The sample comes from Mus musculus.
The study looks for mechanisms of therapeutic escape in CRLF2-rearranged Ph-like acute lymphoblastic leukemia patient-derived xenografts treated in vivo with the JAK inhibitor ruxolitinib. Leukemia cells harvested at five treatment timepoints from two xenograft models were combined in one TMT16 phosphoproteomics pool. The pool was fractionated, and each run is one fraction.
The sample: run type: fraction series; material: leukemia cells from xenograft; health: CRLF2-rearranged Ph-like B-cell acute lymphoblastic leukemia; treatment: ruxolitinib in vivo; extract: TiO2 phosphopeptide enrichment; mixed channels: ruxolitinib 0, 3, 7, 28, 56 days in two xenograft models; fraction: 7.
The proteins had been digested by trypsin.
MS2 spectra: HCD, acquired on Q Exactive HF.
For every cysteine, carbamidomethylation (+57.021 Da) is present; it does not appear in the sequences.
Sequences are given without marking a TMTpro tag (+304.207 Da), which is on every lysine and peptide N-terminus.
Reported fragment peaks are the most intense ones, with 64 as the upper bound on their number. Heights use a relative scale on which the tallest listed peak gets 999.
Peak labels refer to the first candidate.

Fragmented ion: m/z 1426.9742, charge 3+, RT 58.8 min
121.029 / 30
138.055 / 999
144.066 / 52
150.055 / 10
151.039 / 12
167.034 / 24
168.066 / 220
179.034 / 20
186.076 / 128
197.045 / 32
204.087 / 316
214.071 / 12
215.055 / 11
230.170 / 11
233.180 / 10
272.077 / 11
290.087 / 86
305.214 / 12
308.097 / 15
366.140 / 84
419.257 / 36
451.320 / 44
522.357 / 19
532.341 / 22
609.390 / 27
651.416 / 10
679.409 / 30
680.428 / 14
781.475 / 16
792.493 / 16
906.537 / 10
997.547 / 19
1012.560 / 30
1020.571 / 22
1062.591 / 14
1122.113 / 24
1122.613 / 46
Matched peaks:
451.32  y1+ +K
522.36  y2+ +A
609.39  y3+ +S
680.43  y4+ +A
781.48  y5+ +T
997.55  y7+ +SE
419.26  b1+ +N
532.34  b2+ +L
679.41  b3+ +F
792.49  b4+ +L
906.54  b5+ +N
651.42  a3+
138.06  HexNAc fragment oxonium
144.07  HexNAc fragment oxonium
168.07  HexNAc-2H2O oxonium
186.08  HexNAc-H2O oxonium
204.09  HexNAc oxonium
290.09  NeuGc-H2O oxonium
308.10  NeuGc oxonium
366.14  HexHexNAc oxonium
1020.57  Y0++
1122.11  Y1++
305.21  cleaved tag
1122.61  Y1++ 13C
Top hit: NLFLN[Glycan:HexNAc4Hex5NeuGc2]HSETASAK as its M+2 isotope [90%]
Modified residues: an N-glycan of composition HexNAc4Hex5NeuGc2 on N5
Chemical formula: C162[13C]14H284N26[15N]4O90
Monoisotopic mass: 4275.8920 Da
Precursor neutral mass: 4277.901 Da (M+2 peak)
Order not fixed by the main ion series: S7-E8